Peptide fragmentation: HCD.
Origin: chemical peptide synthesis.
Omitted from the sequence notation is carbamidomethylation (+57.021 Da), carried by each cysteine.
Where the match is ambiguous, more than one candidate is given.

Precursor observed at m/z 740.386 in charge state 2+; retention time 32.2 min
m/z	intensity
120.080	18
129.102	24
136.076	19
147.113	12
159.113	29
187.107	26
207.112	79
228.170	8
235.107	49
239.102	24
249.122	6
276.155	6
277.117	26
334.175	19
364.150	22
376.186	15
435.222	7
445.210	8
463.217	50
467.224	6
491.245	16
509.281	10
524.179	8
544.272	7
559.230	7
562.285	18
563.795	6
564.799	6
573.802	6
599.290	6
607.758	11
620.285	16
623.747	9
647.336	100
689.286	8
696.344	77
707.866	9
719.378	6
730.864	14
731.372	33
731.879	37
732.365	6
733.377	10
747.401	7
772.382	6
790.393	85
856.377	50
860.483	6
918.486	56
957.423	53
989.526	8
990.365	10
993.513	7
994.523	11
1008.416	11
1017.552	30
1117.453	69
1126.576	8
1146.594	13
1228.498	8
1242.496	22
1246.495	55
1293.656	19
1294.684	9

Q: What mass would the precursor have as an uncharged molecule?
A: (m/z − 1.00728) × 2 = 1478.757 Da.

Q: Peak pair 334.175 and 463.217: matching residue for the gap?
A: Peak-to-peak difference 129.042; matches glutamate (E), residue mass 129.043.

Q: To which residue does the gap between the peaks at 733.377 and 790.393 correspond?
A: The interval measures 57.016 and matches glycine (G), residue mass 57.021.

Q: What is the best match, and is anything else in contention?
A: SVFEVKGLETNEK
Assignment confidence: almost certain, 99%
Other candidates: -

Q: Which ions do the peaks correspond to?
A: 120.080 = F immonium, 129.102 = y1-H2O+, 147.113 = y1+, 159.113 = a2+, 187.107 = b2+, 228.170 = int(VK), 249.122 = int(FE-CO), 276.155 = y2+, 277.117 = int(FE), 334.175 = b3+, 376.186 = int(VFE), 435.222 = a4+, 445.210 = b4-H2O+, 463.217 = b4+, 491.245 = y4+, 509.281 = y9++, 544.272 = b5-H2O+, 562.285 = b5+, 564.799 = y10-H2O++, 573.802 = y10++, 620.285 = y5+, 647.336 = y11++, 731.879 = prec-NH3++, 733.377 = y6+, 747.401 = b7+, 772.382 = y7-H2O+, 790.393 = y7+, 860.483 = b8+, 918.486 = y8+, 989.526 = b9+, 1017.552 = y9+, 1146.594 = y10+, 1293.656 = y11+

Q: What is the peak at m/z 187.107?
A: m/z 187.107, ion b2+, the first 2 residues (SV), charge 1+.

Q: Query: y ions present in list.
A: y1, y2, y4, y5, y6, y7, y8, y9, y10 and y11.